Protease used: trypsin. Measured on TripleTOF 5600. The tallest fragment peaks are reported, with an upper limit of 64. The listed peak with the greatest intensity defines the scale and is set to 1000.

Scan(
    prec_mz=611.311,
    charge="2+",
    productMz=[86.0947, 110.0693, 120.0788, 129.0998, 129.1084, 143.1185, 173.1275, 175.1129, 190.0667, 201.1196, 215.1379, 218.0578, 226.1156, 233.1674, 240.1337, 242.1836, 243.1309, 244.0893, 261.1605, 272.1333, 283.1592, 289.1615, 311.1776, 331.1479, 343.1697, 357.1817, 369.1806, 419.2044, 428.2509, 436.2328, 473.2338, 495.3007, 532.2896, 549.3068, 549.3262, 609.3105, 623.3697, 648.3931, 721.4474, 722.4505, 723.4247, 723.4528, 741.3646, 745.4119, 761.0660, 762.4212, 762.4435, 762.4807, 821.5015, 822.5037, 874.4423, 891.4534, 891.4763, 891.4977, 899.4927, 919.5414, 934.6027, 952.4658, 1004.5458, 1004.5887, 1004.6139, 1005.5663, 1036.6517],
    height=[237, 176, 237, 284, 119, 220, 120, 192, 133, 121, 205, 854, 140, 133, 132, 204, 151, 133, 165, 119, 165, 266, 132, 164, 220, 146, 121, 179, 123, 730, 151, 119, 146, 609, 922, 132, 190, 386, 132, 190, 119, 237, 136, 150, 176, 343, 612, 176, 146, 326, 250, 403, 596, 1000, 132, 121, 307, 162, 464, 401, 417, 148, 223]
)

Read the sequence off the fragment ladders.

Given a precursor m/z of 611.311 and a charge of 2+, the neutral mass equals 1220.607 Da.

From a start of water plus a proton (19.018), the y ions read from the C-terminal end:
y2 289.1615: +270.1437 = maybe N + R; order not shown
y3 436.2328: +147.0713 = F
y4 549.3068: +113.0740 = L/I
y5 648.3931: +99.0863 = V
y6 762.4212: +114.0281 = N
y7 891.4763: +129.0551 = E
y8 1004.5458: +113.0695 = L/I
Difference between MH+ and the last y ion: 217.07 = maybe C(+57.02) + G; order not shown

b ladder (N-terminus first), start = proton (1.007):
b2 218.0578: +217.0505 = maybe C(+57.02) + G; order not shown
b3 331.1479: +113.0901 = L/I

What the steps support is (217.0505 Da)LENVLF(270.1437 Da); they leave the rest open. Read L as L or I.

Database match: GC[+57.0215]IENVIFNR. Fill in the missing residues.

The gap of 217.0505 is GC[+57.0215], calculated 217.052.
The gap of 270.1437 is NR, calculated 270.144.
Its calculated mass is 1220.597 Da, and the precursor gives 1220.607.

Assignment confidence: confident
Assignments:
86.0947,immonium L/I
120.0788,immonium F
190.0667,a2
218.0578,b2
272.1333,y2-NH3
289.1615,y2
331.1479,b3
419.2044,y3-NH3
436.2328,y3
532.2896,y4-NH3
549.3068,y4
648.3931,y5
745.4119,y6-NH3
762.4212,y6
874.4423,y7-NH3
891.4763,y7
1004.5458,y8